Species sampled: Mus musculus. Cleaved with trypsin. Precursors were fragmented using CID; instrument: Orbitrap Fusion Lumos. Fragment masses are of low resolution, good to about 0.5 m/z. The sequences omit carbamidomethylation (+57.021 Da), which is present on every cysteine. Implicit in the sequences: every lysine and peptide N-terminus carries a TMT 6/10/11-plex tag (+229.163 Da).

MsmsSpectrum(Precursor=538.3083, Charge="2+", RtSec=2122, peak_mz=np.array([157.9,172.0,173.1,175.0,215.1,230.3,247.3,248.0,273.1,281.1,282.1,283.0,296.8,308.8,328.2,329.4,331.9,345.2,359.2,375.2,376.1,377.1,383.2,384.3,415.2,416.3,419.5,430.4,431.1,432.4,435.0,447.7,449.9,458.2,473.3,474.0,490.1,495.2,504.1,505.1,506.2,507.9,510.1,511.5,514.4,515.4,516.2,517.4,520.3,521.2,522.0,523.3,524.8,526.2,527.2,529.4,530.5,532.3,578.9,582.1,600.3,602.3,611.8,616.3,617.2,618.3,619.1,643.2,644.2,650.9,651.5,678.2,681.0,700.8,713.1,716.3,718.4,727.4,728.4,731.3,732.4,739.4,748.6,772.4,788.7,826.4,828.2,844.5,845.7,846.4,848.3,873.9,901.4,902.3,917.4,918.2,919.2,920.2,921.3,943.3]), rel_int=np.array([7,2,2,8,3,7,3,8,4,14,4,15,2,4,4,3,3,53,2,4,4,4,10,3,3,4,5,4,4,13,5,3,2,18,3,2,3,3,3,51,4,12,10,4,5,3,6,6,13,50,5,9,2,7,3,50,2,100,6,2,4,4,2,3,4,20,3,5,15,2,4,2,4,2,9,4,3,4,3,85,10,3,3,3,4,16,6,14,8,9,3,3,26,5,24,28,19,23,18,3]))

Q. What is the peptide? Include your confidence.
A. DLWSLGR, 99%

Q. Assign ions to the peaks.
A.
y(1) 175.0
y(5) 618.3
y(6) 731.3
b(2) 458.2
b(3) 644.2
b(5) 844.5
b(6) 901.4
y(5)-H2O 600.3
b(5)-H2O 826.4
a(3) 616.3
y(3) or b(1) 345.2
precursor-H2O^2 529.4
y(5)+i 619.1
y(6)+i 732.4
b(5)+i 845.7
b(6)+i 902.3

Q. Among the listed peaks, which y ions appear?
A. y1, y5 and y6.

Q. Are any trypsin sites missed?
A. No.